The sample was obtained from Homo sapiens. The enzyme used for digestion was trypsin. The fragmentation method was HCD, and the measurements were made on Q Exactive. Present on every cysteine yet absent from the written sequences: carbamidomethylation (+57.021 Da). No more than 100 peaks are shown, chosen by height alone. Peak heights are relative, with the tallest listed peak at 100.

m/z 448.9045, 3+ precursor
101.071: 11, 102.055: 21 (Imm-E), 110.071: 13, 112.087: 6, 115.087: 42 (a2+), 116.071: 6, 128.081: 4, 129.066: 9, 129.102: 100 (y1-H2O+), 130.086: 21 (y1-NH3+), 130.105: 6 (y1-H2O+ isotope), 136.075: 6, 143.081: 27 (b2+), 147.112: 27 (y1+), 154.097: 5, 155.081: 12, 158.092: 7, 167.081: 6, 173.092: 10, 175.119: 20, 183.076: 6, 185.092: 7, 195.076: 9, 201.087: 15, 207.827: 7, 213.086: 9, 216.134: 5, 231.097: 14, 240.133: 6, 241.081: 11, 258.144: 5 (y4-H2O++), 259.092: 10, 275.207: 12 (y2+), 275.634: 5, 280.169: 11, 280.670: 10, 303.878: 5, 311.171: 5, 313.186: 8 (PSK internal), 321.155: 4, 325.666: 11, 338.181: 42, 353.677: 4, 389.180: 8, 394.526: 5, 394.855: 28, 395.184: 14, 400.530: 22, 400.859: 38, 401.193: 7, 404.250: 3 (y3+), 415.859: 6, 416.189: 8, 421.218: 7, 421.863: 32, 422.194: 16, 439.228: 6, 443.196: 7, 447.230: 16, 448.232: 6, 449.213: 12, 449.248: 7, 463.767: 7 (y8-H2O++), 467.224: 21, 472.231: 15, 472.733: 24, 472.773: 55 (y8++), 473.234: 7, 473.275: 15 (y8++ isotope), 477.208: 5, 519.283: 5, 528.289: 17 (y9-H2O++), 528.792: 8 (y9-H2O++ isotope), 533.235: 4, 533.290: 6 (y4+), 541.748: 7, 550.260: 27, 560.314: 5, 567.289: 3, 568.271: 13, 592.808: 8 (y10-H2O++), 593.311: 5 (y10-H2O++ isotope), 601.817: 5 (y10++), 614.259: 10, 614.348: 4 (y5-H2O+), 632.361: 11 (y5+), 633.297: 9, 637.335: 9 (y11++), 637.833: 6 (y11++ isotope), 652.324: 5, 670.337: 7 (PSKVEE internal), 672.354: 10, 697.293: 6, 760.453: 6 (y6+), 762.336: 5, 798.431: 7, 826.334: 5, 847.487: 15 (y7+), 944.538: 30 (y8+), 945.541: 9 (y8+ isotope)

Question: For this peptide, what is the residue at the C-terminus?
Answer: That is lysine (K).

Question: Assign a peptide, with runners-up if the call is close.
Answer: AAEEPSKVEEKK [near certain]